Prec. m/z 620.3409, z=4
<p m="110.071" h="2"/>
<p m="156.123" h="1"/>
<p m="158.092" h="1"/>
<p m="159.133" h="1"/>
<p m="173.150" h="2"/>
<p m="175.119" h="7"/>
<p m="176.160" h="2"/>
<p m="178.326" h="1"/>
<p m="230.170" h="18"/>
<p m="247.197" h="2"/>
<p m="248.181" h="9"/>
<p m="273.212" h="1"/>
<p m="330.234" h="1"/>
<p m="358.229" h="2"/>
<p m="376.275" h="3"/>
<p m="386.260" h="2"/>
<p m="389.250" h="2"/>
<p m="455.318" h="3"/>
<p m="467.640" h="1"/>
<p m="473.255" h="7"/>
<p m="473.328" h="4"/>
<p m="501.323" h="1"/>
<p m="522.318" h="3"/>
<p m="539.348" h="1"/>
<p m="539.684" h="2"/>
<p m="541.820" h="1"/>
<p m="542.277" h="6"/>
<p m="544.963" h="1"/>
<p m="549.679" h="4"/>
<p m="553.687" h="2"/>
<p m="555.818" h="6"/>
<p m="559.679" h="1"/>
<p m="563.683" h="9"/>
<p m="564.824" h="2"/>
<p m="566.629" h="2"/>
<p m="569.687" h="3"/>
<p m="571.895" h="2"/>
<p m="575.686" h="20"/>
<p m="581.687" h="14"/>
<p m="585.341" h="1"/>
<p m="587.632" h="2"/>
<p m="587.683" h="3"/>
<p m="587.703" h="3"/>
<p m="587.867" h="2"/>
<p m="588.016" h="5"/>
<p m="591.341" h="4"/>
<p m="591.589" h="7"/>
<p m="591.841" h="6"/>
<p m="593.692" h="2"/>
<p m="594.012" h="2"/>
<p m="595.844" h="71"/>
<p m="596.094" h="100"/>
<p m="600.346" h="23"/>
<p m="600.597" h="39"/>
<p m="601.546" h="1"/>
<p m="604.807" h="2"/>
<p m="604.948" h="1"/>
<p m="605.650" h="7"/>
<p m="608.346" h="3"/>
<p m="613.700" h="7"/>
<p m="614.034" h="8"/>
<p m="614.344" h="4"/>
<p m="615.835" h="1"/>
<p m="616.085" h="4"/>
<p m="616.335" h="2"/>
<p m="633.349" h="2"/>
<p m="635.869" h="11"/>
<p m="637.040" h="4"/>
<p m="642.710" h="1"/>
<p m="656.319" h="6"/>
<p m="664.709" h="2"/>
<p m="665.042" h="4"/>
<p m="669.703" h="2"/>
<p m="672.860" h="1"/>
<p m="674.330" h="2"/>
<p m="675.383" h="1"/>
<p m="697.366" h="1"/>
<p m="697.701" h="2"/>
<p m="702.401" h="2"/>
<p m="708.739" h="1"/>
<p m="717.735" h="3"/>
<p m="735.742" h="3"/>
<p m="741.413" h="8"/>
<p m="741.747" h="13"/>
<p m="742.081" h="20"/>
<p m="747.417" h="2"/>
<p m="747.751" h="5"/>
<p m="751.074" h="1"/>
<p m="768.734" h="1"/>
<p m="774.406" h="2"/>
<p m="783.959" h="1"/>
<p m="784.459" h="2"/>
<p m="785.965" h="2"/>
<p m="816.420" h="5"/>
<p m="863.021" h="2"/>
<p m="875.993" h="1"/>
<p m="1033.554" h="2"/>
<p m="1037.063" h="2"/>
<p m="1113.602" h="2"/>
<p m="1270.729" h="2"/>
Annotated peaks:
- y1-NH3, 158.09
- y1, 175.12
- cleaved tag, 230.17
- a1, 330.23
- b1, 358.23
- y3, 389.25
- b2, 473.26
- b3-H3PO4, 542.28
- b6-H3PO4(2+), 555.82
- y11(3+), 575.69
- precursor-H3PO4(4+), 595.84
- precursor-H3PO4(4+) isotope, 596.09
- b6(2+), 604.81
- y12(3+), 613.70
- y12(3+) isotope, 614.03
- precursor-H2O(4+), 615.84
- precursor-NH3(4+), 616.09
- b10(3+), 616.34
- y9(2+), 635.87
- b4-H3PO4, 656.32
- b12(3+), 697.37
- b12(3+) isotope, 697.70
- y7, 816.42
- y11(2+), 863.02
- y9, 1270.73
Ranked matches:
  [+229.1629]-QDS[+79.9663]NPK[+229.1629]PK[+229.1629]PSNEITR	very high, 99%
Modified residues: a TMT 6/10/11-plex tag on the N-terminus, phosphorylation on S3, a TMT 6/10/11-plex tag on K6 and a TMT 6/10/11-plex tag on K8 | Chemical formula: C95[13C]12H180N26[15N]3O35P | Precursor mass error: +3.9 ppm | Explained intensity: 50% | Cleavages seen: 9 of 14 | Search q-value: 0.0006 | From protein: Cordon-bleu protein-like 1 (Cobll1, Q3UMF0) | Precursor neutral mass: 2477.334 Da | Residues the ladder does not order: P5-K6, P7-K8, P9-S10, N11-E12, I13-T14

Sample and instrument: Biological source: Mus musculus. Conditions of this sample: strain: C57BL/6J; material: quadriceps muscle; extract: TiO2 phosphopeptide enrichment (acetyl-lysine flow-through); sex: male; mixed groups: young, aged, aged + Corylin, pooled reference. The protease here was trypsin. Run on Orbitrap Fusion Lumos.